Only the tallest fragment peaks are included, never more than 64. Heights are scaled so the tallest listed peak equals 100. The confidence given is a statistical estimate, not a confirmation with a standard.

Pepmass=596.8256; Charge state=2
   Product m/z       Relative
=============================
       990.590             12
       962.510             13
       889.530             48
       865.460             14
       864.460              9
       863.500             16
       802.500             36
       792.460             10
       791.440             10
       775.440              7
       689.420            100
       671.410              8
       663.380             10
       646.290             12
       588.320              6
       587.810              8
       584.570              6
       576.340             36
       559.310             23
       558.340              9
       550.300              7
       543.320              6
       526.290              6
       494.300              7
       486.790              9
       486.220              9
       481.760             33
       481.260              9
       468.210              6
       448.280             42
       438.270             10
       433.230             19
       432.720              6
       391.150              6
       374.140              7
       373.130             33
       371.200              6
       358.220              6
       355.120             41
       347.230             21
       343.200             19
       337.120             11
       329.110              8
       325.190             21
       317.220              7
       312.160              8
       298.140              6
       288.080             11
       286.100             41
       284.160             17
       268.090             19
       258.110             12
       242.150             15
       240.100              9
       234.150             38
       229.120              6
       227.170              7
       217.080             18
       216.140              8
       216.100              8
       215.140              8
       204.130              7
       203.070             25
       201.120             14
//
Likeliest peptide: DSTSILQTLSK (prob. 0.99)
Formula: C50H89N13O20
Calculated mass: 1191.6347 Da
Precursor mass error: +1.6 ppm
Cleavages seen: 8 of 10
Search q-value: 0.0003
Protein match: Acyl-coenzyme A synthetase ACSM3, mitochondrial (Acsm3, Q6SKG1)
Residues: 301-311
Species: Rattus norvegicus
Termini: one end was not made by the enzyme
Order taken from the database: D1-S2, S10-K11
Labelled peaks: y6 at 689.42 | y8 at 889.53 | y4 at 448.28 | b3-H2O at 286.10 | y2 at 234.15 | y7 at 802.50 | y5 at 576.34 | b4-H2O at 373.13 | b2 at 203.07 | y5-NH3 at 559.31 | y3 at 347.23 | int. LQT-H2O at 325.19 | int. LQT at 343.20 | int. LQ at 242.15 | y9 at 990.59 | y9-H2O²⁺ at 486.79 | b5-H2O at 486.22 | int. TL at 215.14 | y2-H2O at 216.14 | parent-H2O²⁺ at 587.81 | y6-H2O at 671.41 | b4 at 391.15 | parent-NH3²⁺ at 588.32

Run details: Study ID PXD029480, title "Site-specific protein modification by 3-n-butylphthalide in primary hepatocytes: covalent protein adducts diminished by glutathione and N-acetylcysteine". Sample: Rattus norvegicus. Primary rat hepatocyte proteins digested and analysed by LC-MS/MS on a Q Exactive HF-X to identify 3-OH-NBP-modified Cys, Lys and Ser sites. Digested with trypsin. Mass spectrometer: Q Exactive HF-X.